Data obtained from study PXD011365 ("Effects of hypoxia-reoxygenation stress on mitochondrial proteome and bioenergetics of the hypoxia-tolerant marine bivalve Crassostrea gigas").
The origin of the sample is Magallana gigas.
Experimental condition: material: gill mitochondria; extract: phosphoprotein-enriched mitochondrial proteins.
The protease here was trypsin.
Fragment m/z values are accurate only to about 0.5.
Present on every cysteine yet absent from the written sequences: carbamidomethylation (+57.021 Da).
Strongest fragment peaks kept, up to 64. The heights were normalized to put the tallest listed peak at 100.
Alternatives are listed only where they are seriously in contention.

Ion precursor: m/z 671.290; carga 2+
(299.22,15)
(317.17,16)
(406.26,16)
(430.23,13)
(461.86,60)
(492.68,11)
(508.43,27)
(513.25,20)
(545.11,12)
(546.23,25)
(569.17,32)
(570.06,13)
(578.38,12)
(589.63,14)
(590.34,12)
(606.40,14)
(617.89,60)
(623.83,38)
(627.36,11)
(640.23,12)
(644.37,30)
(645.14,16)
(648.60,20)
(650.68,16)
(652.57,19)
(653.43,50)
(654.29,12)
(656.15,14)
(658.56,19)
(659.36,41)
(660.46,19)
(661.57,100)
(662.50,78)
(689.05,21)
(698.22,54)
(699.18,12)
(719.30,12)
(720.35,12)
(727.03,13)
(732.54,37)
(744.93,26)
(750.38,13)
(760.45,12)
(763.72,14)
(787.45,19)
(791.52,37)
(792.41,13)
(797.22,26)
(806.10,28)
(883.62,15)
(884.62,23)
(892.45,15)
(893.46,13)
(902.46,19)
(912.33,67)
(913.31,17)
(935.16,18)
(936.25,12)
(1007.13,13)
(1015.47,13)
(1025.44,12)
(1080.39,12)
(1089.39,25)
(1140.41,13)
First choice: SNDIDVEYACR
How sure: 99%
Cleavages seen: 7 of 10
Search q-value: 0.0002
Order taken from the database: S1-N2, A9-R11
Fragment matches: 317.17: b3 or y2-H2O; 406.26: y3; 430.23: b4; 513.25: y8^2; 545.11: b5; 569.17: y4; 570.06: y4 iso1; 644.37: b6; 698.22: y5; 699.18: y5 iso1; 797.22: y6; 912.33: y7; 913.31: y7 iso1; 1025.44: y8; 1140.41: y9